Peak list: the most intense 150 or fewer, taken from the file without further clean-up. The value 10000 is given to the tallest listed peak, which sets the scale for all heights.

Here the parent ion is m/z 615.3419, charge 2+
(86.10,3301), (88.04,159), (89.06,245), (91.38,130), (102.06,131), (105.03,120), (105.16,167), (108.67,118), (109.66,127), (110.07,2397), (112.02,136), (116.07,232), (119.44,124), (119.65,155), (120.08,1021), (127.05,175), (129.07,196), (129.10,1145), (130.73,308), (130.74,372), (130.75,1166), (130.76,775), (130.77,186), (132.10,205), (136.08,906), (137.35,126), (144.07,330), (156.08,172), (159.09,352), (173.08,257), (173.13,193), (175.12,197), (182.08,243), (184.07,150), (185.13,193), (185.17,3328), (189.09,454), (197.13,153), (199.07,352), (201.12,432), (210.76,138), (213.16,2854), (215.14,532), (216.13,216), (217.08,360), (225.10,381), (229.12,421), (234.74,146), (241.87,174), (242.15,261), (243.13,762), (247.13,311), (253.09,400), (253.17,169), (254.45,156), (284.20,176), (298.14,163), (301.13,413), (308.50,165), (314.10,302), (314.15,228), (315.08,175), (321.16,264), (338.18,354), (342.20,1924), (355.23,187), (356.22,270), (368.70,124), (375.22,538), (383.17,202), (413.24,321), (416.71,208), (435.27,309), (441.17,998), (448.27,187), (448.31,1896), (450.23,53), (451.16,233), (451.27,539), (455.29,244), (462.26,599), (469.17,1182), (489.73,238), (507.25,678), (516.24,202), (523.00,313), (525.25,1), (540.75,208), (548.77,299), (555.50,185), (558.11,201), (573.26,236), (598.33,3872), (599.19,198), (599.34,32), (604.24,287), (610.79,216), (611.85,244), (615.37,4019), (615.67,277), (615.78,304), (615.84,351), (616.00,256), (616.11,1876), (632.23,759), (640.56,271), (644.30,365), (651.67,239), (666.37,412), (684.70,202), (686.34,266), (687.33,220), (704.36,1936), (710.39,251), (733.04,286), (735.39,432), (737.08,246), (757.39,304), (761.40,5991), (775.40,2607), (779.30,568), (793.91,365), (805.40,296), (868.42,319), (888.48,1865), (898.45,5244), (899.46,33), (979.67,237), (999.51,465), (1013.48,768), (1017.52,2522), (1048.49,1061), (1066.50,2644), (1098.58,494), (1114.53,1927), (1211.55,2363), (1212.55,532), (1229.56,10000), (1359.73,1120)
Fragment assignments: 132.10 y1, 247.13 y2, 375.22 y3, 462.26 y4, 704.36 y7, 775.40 y8, 888.48 y9, 1017.52 y10, 213.16 b2, 342.20 b3, 455.29 b4, 1098.58 b11, 229.12 y2-H2O, 686.34 y7-H2O, 687.33 y7-NH3, 757.39 y8-H2O, 999.51 y10-H2O, 185.17 a2, 242.15 internal LAG, 314.15 internal AGNA, 356.22 internal LEL, 86.10 immonium L/I, 88.04 immonium D, 102.06 immonium E
Call: VLELAGNASKDL (almost certain, 99%)
Elemental formula: C53H92N14O19; Intensity explained: 25%; Cleavages seen: 8 of 11; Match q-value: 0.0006; Measured neutral mass: 1228.669 Da; Order not shown by the fragments: V1-L2, G6-A8

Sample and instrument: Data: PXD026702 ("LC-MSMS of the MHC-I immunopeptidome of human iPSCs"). Biological source: Homo sapiens. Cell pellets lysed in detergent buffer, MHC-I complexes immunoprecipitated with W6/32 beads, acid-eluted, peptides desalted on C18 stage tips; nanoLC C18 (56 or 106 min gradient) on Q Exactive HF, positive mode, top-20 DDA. The sample: strain: Fibro-iPSC; material: cells; treatment: untreated; extract: MHC class I immunoprecipitation (W6/32). Sample preparation did not include digestion with a protease. Instrument used: Q Exactive HF.